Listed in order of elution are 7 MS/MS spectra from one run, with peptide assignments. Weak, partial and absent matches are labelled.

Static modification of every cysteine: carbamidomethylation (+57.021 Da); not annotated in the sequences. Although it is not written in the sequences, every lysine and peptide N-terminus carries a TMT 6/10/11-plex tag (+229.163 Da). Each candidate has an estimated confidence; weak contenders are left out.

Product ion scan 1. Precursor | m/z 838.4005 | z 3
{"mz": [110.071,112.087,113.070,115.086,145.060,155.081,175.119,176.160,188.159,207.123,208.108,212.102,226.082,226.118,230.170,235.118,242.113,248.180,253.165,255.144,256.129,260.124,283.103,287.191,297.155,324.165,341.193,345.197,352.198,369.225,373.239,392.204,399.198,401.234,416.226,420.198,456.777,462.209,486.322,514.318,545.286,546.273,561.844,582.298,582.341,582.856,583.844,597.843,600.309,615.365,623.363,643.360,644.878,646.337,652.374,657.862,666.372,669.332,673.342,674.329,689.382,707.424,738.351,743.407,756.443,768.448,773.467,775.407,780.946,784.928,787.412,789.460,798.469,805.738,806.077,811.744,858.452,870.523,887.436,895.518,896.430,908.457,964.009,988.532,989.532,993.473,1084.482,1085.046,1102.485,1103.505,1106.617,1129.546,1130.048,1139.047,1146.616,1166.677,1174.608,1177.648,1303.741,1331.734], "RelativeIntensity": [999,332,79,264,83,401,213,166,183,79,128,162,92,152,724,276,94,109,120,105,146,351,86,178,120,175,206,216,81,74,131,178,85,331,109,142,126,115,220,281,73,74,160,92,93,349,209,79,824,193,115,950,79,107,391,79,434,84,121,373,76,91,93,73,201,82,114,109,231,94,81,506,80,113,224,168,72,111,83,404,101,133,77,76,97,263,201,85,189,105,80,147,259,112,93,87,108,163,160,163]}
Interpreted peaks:
260.124  y3 +PGS
416.226  y4 +R
600.309  y6 +PS
287.191  b1 +G
401.234  b2 +N
514.318  b3 +L
643.360  b4 +E
756.443  b5 +L
456.777  b6++ +R
597.843  b10++
1331.734  b11 +H
666.372  b11++
743.407  b13++ +PG
145.060  y2-H2O
242.113  y3-H2O
399.198  y4-NH3
582.298  y6-H2O
669.332  y7-H3PO4
1084.482  y11-H3PO4
895.518  b6-NH3
1106.617  b9-NH3
1177.648  b10-NH3
657.862  b11-NH3++
784.928  b14-H2O++
908.457  b16-H3PO4++
373.239  a2
486.322  a3
615.365  a4
1303.741  a11
805.738  prec-H3PO4+++
212.102  int. PGG
256.129  int. PGT
341.193  int. PSR
420.198  int. PGGAH
110.071  imm(H)
112.087  imm(R-NH3)
230.170  intact tag
806.077  prec-H3PO4+++ isotope
Sequence: GNLELRPGGAHPGTCS(+79.97)PSRPGS [high, 85%]; else GNLELRPGGAHPGT(+79.97)CSPSRPGS [very low, 10%]
The peaks do not settle the modification site.
Modifications: phosphorylation on S16; Elemental formula: C98[13C]4H167N33[15N]O36PS; Precursor error: -1.9 ppm; Bonds covered: 12 of 21

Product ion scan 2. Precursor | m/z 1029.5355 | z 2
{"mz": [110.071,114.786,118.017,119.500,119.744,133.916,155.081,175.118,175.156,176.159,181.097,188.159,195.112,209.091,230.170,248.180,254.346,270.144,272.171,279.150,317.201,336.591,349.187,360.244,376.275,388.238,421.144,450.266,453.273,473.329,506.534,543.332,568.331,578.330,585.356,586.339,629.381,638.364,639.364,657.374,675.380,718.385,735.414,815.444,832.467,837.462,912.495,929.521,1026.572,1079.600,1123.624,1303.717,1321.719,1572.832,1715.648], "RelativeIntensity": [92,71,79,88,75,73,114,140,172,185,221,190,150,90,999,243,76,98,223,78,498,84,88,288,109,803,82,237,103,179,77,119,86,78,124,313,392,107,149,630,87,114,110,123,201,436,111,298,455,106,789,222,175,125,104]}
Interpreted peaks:
175.118  y1 +R
272.171  y2 +P
638.364  y6
735.414  y7 +P
832.467  y8 +P
929.521  y9 +P
1026.572  y10 +P
1123.624  y11 +P
317.201  b1 +S
388.238  b2 +A
586.339  b4 +PT
657.374  b5 +A
718.385  y7-NH3
815.444  y8-NH3
912.495  y9-NH3
1303.717  y13-H3PO4
568.331  b4-H2O
639.364  b5-H2O
837.462  b7-H3PO4
360.244  a2
629.381  a5
195.112  int. PP
270.144  int. APT
230.170  intact tag
Sequence: SAPTAPT(+79.97)PPPPPPPATPR [very high, 99%]
Modifications: phosphorylation on T7; Elemental formula: C88[13C]4H146N22[15N]O28P; Precursor error: +0.7 ppm; Bonds covered: 12 of 17

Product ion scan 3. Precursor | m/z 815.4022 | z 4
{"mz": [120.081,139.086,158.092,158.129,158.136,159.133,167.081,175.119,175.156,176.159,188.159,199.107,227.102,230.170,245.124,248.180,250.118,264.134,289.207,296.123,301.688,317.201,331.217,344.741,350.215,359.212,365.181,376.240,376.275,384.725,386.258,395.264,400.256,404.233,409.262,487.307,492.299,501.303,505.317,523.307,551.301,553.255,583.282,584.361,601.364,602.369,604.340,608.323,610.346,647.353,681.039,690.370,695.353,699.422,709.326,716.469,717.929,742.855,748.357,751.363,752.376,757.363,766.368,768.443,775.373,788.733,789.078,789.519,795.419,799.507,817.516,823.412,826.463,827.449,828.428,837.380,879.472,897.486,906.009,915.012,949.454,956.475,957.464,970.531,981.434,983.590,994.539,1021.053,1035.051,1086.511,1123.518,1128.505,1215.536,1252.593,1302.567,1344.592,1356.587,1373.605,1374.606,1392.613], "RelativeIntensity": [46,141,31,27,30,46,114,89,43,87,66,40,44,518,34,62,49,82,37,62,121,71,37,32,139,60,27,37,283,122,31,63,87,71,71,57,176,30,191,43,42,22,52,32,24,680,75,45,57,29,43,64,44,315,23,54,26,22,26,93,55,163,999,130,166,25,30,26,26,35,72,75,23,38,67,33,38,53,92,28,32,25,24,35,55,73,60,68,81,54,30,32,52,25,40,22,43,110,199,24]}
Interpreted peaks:
376.275  y1 +K
505.317  y2 +E
602.369  y3 +P
301.688  y3++
699.422  y4 +P
350.215  y4++
359.212  b1 +E
716.469  b2 +K
817.516  b3 +T
409.262  b3++
768.443  b7++
897.486  b9++ +EE
487.307  y2-H2O
584.361  y3-H2O
384.725  y5-H3PO4++
994.539  y7-H3PO4
799.507  b3-H2O
400.256  b3-H2O++
983.590  b5-H3PO4
492.299  b5-H3PO4++
906.009  b10-H3PO4++
970.531  b11-H3PO4++
1035.051  b12-H3PO4++
331.217  a1
789.519  a3
828.428  int. PKEED
957.464  int. PKEEDE
230.170  intact tag
Sequence: EKTPS(+79.97)PKEEDEEPES(+79.97)PPEK [very high, 99%]
Modifications: phosphorylation on S5 and phosphorylation on S15; Elemental formula: C124[13C]16H226N26[15N]4O53P2; Precursor error: -0.2 ppm; Bonds covered: 9 of 18

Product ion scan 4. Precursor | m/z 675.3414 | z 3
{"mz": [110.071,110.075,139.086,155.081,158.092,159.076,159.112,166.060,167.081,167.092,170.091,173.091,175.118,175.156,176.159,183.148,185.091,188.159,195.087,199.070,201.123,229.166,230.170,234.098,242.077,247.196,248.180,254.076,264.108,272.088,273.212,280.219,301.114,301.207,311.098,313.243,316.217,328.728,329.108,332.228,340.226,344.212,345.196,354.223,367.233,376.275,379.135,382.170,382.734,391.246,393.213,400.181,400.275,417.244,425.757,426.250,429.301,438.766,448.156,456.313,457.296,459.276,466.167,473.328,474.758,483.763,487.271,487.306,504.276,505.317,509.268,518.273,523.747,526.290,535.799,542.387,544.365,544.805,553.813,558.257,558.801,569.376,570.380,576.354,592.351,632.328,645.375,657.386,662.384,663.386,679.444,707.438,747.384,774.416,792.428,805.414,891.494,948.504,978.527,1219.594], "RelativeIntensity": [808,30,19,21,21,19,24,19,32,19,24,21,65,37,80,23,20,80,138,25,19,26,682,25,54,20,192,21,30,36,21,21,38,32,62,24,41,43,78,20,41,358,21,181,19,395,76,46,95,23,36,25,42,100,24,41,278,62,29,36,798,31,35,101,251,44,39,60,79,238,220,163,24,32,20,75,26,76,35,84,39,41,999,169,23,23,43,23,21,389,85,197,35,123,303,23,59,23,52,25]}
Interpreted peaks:
376.275  y1 +K
505.317  y2 +E
576.354  y3 +A
663.386  y4 +S
792.428  y5 +E
891.494  y6 +V
978.527  y7 +S
344.212  b1 +N
457.296  b2 +I
570.380  b3 +I
707.438  b4 +H
354.223  b4++
382.734  b5++ +G
523.747  b7++ +S(+79.97)D
487.306  y2-H2O
645.375  y4-H2O
774.416  y5-H2O
1219.594  y10-H3PO4
417.244  b6-H3PO4++
948.504  b7-H3PO4
474.758  b7-H3PO4++
518.273  b8-H3PO4++
558.257  b8-H2O++
632.328  b10-H3PO4++
316.217  a1
429.301  a2
542.387  a3
679.444  a4
159.076  int. SA
167.092  int. HG-CO
195.087  int. HG
110.071  imm(H)
230.170  intact tag
Sequence: NIIHGS(+79.97)DSVESAEK [very high, 98%]
Modifications: phosphorylation on S6; Elemental formula: C77[13C]8H141N20[15N]2O32P; Precursor error: -0.3 ppm; Bonds covered: 12 of 13

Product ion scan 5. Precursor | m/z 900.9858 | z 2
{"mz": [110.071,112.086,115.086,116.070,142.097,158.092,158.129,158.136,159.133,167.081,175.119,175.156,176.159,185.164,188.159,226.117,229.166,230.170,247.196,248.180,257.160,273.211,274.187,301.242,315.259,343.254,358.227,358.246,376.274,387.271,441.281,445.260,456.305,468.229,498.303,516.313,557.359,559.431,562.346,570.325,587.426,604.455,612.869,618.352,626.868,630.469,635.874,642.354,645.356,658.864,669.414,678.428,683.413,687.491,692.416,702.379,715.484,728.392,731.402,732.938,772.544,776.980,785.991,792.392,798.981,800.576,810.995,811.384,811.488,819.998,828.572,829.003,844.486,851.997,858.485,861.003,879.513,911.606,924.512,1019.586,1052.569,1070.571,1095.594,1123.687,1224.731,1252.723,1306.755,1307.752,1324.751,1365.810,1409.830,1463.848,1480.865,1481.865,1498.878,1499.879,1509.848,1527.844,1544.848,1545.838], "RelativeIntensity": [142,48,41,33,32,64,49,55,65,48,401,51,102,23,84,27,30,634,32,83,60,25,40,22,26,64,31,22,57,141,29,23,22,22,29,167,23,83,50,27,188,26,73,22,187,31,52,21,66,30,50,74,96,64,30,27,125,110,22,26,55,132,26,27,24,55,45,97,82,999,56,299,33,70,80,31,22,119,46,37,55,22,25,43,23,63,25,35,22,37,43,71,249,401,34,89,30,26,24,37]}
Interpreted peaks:
175.119  y1 +R
274.187  y2 +V
387.271  y3 +L
516.313  y4 +E
645.356  y5 +E
792.392  y6 +M(+15.99)
587.426  b1 +K
715.484  b2 +Q
828.572  b3 +I
158.092  y1-NH3
257.160  y2-NH3
498.303  y4-H2O
728.392  y6-CH4SO
911.606  b4-H3PO4
658.864  b7-H3PO4++
559.431  a1
687.491  a2
800.576  a3
851.997  prec-H3PO4++
112.086  imm(R-NH3)
230.170  intact tag
Sequence: KQIT(+79.97)M(+15.99)EELVR [very high, 99%]
Modifications: phosphorylation on T4 and oxidation on M5; Elemental formula: C69[13C]8H136N17[15N]2O25PS; Precursor error: -2.9 ppm; Bonds covered: 9 of 9

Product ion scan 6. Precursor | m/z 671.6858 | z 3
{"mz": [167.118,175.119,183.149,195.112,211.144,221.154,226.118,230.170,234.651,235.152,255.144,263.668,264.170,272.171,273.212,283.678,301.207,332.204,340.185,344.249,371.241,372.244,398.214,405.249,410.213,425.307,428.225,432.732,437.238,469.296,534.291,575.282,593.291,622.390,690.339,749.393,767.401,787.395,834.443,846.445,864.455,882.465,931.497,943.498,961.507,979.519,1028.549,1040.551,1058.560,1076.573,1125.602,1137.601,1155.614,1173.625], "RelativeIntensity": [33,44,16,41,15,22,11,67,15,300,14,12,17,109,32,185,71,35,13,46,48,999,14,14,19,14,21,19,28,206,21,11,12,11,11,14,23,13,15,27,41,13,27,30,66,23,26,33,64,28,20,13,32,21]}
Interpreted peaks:
175.119  y1 +R
272.171  y2 +P
301.207  b1 +A
372.244  b2 +A
469.296  b3 +P
255.144  y2-NH3
428.225  y4-H3PO4
767.401  y7-H3PO4
864.455  y8-H3PO4
432.732  y8-H3PO4++
961.507  y9-H3PO4
1058.560  y10-H3PO4
1155.614  y11-H3PO4
273.212  a1
344.249  a2
167.118  int. PP-CO
183.149  int. PL-CO
195.112  int. PP
211.144  int. PL
340.185  int. PLE
405.249  int. PPPL
437.238  int. PPLE
534.291  int. PPPLE
230.170  intact tag
Sequence: AAPPPPPPPPPLESS(+79.97)PR [moderate, 75%]; else AAPPPPPPPPPLES(+79.97)SPR [very low, 20%]
The peaks do not settle the modification site.

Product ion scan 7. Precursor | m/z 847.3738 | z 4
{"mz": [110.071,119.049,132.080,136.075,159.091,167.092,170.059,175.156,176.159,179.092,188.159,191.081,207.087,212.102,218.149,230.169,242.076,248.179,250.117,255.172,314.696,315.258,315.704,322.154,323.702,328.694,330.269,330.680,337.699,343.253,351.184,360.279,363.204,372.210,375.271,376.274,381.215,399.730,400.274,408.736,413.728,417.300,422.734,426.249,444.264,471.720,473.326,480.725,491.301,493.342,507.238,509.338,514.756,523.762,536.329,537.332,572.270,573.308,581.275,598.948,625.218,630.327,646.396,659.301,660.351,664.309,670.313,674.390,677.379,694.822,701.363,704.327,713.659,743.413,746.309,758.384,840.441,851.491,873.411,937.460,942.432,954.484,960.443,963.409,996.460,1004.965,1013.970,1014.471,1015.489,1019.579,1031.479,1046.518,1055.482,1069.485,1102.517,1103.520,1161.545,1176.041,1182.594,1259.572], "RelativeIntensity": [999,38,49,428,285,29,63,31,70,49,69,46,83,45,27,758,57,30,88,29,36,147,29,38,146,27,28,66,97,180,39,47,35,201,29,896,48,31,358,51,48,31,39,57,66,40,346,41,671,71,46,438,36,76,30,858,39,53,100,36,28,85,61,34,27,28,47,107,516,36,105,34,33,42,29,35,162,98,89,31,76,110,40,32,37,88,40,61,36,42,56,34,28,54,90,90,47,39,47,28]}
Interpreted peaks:
376.274  y1 +K
491.301  y2 +D
677.379  y3 +W
840.441  y4 +Y
954.484  y5 +N
1182.594  y7 +EV
343.253  b1 +I
400.274  b2 +G
537.332  b3 +H
674.390  b4 +H
337.699  b4++
942.432  b6 +S(+79.97)T
471.720  b6++
660.351  y3-NH3
330.680  y3-NH3++
937.460  y5-NH3
1015.489  y15-H3PO4++
1055.482  y15-H2O++
328.694  b4-H2O++
743.413  b5-H3PO4
372.210  b5-H3PO4++
422.734  b6-H3PO4++
1046.518  b8-H3PO4
523.762  b8-H3PO4++
1161.545  b9-H3PO4
581.275  b9-H3PO4++
315.258  a1
509.338  a3
646.396  a4
110.071  imm(H)
136.075  imm(Y)
159.091  imm(W)
230.169  intact tag
Sequence: IGHHS(+79.97)TSDDSSAYRS(+79.97)VDEVNYWDK [low, 40%]; else IGHHS(+79.97)TSDDSS(+79.97)AYRSVDEVNYWDK [very low, 20%]; else IGHHS(+79.97)TSDDS(+79.97)SAYRSVDEVNYWDK [very low, 15%]; else IGHHST(+79.97)SDDSSAYRS(+79.97)VDEVNYWDK [very low, 5%]
The peaks do not settle the modification site.

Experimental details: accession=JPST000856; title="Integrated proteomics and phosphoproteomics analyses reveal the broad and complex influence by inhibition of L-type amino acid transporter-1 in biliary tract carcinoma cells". Sample species: Homo sapiens. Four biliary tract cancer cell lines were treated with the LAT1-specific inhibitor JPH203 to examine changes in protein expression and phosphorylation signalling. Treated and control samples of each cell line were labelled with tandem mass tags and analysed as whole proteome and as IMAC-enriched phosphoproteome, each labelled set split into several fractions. Recorded for this sample: strain: KKU-100; material: biliary tract cancer cells; extract: IMAC phosphopeptide enrichment. Enzyme: trypsin. Which instrument? Q Exactive.